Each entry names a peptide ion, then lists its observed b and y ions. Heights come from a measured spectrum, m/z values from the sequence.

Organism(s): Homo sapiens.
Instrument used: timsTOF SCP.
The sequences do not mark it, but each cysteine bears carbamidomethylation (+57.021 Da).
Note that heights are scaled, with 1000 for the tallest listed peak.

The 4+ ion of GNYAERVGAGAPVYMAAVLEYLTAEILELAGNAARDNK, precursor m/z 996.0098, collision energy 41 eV
523.754 / 223 (b11^2)
572.281 / 392 (b12^2)
579.797 / 428 (y11^2)
621.815 / 688 (b13^2)
636.339 / 266 (y12^2)
691.316 / 176 (b6)
703.347 / 512 (b14^2)
768.867 / 379 (b15^2)
788.401 / 159 (y7)
790.384 / 448 (b7)
792.921 / 116 (y15^2)
804.385 / 345 (b16^2)
839.904 / 1000 (b17^2)
843.444 / 243 (y16^2)
845.422 / 113 (y8)
847.406 / 219 (b8)
889.438 / 827 (b18^2)
899.987 / 342 (y17^2)
916.460 / 332 (y9)
945.980 / 262 (b19^2)
981.518 / 342 (y18^2)
1010.501 / 302 (b20^2)
1046.039 / 438 (y19^2)
1046.501 / 176 (b11)
1092.033 / 412 (b21^2)
1102.582 / 362 (y20^2)
1152.116 / 322 (y21^2)
1158.586 / 276 (y11)
1187.634 / 189 (y22^2)
1199.099 / 289 (b23^2)
1223.153 / 239 (y23^2)
1242.623 / 186 (b13)
1288.673 / 395 (y24^2)
1370.205 / 246 (y25^2)
1468.265 / 176 (y27^2)

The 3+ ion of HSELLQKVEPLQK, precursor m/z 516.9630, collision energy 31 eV
225.098 / 646 (b2)
354.141 / 861 (b3)
357.213 / 374 (y6^2)
388.255 / 595 (y3)
467.225 / 709 (b4)
468.269 / 867 (b8^2)
485.290 / 557 (y8^2)
485.308 / 481 (y4)
532.790 / 563 (b9^2)
580.309 / 1000 (b5)
581.317 / 481 (b10^2)
614.351 / 943 (y5)
637.859 / 842 (b11^2)
706.411 / 462 (y12^2)
708.367 / 696 (b6)
713.419 / 316 (y6)
836.462 / 551 (b7)
841.514 / 576 (y7)
935.531 / 361 (b8)
969.573 / 443 (y8)

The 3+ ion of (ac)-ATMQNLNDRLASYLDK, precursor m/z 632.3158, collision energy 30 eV
262.140 / 409 (y2)
375.224 / 112 (y3)
483.274 / 579 (y8^2)
538.287 / 382 (y4)
597.809 / 398 (y10^2)
625.319 / 525 (y5)
654.351 / 224 (y11^2)
696.356 / 251 (y6)
711.373 / 402 (y12^2)
775.402 / 668 (y13^2)
809.440 / 452 (y7)
815.372 / 332 (b7)
817.404 / 220 (b14^2)
840.922 / 1000 (y14^2)
874.917 / 645 (b15^2)
891.446 / 359 (y15^2)

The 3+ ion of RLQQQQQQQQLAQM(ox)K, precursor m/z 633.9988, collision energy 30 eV
294.148 / 651 (y2)
327.688 / 730 (b5^2)
367.697 / 704 (y6^2)
391.717 / 1000 (b6^2)
398.251 / 566 (b3)
455.746 / 855 (b7^2)
493.244 / 770 (y4)
495.755 / 756 (y8^2)
519.776 / 697 (b8^2)
526.310 / 572 (b4)
606.328 / 862 (y5)
647.834 / 803 (b10^2)
654.368 / 540 (b5)
734.387 / 329 (y6)
782.427 / 316 (b6)
803.924 / 559 (b13^2)
862.445 / 447 (y7)
910.485 / 520 (b7)
990.504 / 72 (y8)
1118.562 / 467 (y9)

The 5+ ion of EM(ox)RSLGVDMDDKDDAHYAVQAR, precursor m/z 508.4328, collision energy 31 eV
374.215 / 622 (y3)
433.186 / 478 (b3)
452.713 / 467 (b8^2)
458.243 / 561 (y8^2)
473.283 / 1000 (y4)
520.218 / 344 (b4)
544.320 / 622 (y5)
573.270 / 539 (y10^2)
633.302 / 422 (b5)
690.324 / 383 (b6)
694.831 / 522 (y12^2)
707.383 / 761 (y6)
752.345 / 645 (y13^2)
844.442 / 494 (y7)
875.378 / 678 (y15^2)
915.480 / 600 (y8)
916.383 / 289 (b16^2)
1035.460 / 811 (b9)
1145.533 / 433 (y10)

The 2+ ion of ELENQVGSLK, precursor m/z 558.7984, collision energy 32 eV
243.134 / 379 (b2)
260.197 / 452 (y2)
347.229 / 322 (y3)
372.177 / 433 (b3)
404.250 / 763 (y4)
486.219 / 778 (b4)
503.319 / 1000 (y5)
614.278 / 333 (b5)
631.377 / 364 (y6)
745.420 / 736 (y7)
770.368 / 318 (b7)
874.463 / 617 (y8)

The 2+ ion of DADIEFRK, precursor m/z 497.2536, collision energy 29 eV
302.098 / 440 (b3)
303.214 / 290 (y2)
415.182 / 276 (b4)
450.282 / 362 (y3)
544.225 / 144 (b5)
579.325 / 1000 (y4)
692.409 / 443 (y5)
807.436 / 500 (y6)
847.394 / 253 (b7)

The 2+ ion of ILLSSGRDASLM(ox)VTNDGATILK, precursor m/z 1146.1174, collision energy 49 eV
260.197 / 539 (y2)
474.329 / 615 (y4)
602.387 / 1000 (y6)
727.446 / 260 (b7)
932.505 / 404 (y9)
1000.542 / 385 (b10)
1449.762 / 817 (y14)

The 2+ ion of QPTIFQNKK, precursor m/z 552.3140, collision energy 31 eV
226.119 / 874 (b2)
275.208 / 1000 (y2)
389.251 / 415 (y3)
517.309 / 141 (y4)
587.319 / 378 (b5)
664.378 / 815 (y5)
777.462 / 437 (y6)
878.509 / 304 (y7)

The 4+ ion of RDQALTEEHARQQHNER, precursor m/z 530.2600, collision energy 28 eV
272.135 / 148 (b2)
400.194 / 445 (b3)
406.194 / 234 (y6^2)
418.204 / 211 (y3)
471.231 / 1000 (b4)
472.228 / 348 (b8^2)
519.763 / 399 (y8^2)
555.263 / 95 (y4)
576.276 / 135 (b10^2)
584.315 / 367 (b5)
588.292 / 108 (y9^2)
652.814 / 407 (y10^2)
654.326 / 177 (b11^2)
683.322 / 118 (y5)
685.363 / 213 (b6)
717.335 / 281 (y11^2)
767.859 / 175 (y12^2)
814.405 / 213 (b7)
824.401 / 232 (y13^2)
850.914 / 276 (b14^2)
859.919 / 160 (y14^2)
943.448 / 163 (b8)
981.462 / 175 (y16^2)

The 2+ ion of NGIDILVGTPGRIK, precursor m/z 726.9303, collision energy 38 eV
260.197 / 419 (y2)
285.156 / 267 (b3)
400.183 / 571 (b4)
473.319 / 276 (y4)
513.267 / 424 (b5)
570.372 / 1000 (y5)
626.351 / 552 (b6)
671.420 / 581 (y6)
725.419 / 295 (b7)
728.441 / 538 (y7)
782.441 / 367 (b8)
827.510 / 762 (y8)
940.594 / 352 (y9)
1053.678 / 267 (y10)
1168.705 / 281 (y11)

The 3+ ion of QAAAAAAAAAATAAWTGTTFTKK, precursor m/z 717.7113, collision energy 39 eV
271.140 / 512 (b3)
342.177 / 936 (b4)
413.214 / 632 (b5)
484.251 / 552 (b6)
523.324 / 416 (y4)
555.289 / 632 (b7)
626.326 / 672 (b8)
692.367 / 576 (y13^2)
697.363 / 1000 (b9)
782.441 / 376 (y7)
834.441 / 608 (y17^2)
869.960 / 776 (y18^2)
883.488 / 464 (y8)
1211.642 / 480 (y11)
1312.690 / 176 (y12)

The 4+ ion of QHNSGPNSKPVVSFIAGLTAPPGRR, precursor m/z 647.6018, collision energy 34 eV
291.677 / 309 (y5^2)
368.162 / 573 (b7^2)
377.720 / 67 (y7^2)
380.168 / 121 (b3)
388.242 / 296 (y3)
411.678 / 388 (b8^2)
498.291 / 213 (y10^2)
524.221 / 57 (b5)
554.833 / 299 (y11^2)
582.347 / 280 (y5)
621.274 / 236 (b6)
628.367 / 268 (y12^2)
653.384 / 236 (y6)
671.883 / 357 (y13^2)
721.417 / 433 (y14^2)
735.317 / 328 (b7)
740.371 / 226 (b14^2)
754.432 / 242 (y7)
770.952 / 242 (y15^2)
819.478 / 1000 (y16^2)
822.349 / 188 (b8)
867.516 / 194 (y8)
924.537 / 347 (y9)
950.444 / 140 (b9)
995.574 / 162 (y10)
1100.579 / 162 (b22^2)